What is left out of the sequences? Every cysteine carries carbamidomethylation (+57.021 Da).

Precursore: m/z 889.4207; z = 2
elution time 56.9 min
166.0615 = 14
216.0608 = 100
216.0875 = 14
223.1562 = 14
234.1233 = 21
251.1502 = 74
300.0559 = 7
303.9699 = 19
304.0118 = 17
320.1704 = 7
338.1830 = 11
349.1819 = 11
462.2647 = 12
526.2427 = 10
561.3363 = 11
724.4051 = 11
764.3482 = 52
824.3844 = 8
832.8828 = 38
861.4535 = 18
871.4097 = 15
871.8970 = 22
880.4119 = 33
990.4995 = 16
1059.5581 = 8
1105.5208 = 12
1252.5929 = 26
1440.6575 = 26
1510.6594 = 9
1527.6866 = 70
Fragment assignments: y3 (349.1819); y4 (462.2647); y5 (561.3363); y6 (724.4051); y7 (861.4535); y8 (990.4995); y9 (1105.5208); y10 (1252.5929); y12 (1440.6575); y13 (1527.6866); y13++ (764.3482); y14++ (832.8828); b2 (251.1502); b3 (338.1830); b5 (526.2427); y13-NH3 (1510.6594); b3-H2O (320.1704); a2 (223.1562); p-H2O++ (880.4119)
Sequence: LHSGMFDEHYVLSSR (confidence 99%)
Precursor mass error: +0.8 ppm | Backbone bonds with an ion: 11 of 14 | Species: Danio rerio | Order taken from the database: G4-M5, S13-R15

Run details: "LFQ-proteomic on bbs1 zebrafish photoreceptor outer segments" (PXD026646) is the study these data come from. Origin (species): Danio rerio. Study of the role of Bbs1/BBSome in zebrafish photoreceptor outer segment protein composition. Outer segments were mechanically isolated and sucrose-gradient enriched from adult (5 month) zygotic bbs1 mutants and wild-type sibling controls (4 pooled samples each) and analysed by label-free quantitative proteomics. Sample conditions: material: photoreceptor outer segments (retina); genotype: wild type sibling; time: adult, 5 months; extract: sucrose gradient enriched outer segments. Cleavage enzyme: trypsin. Instrument: Q Exactive HF; fragmentation: HCD.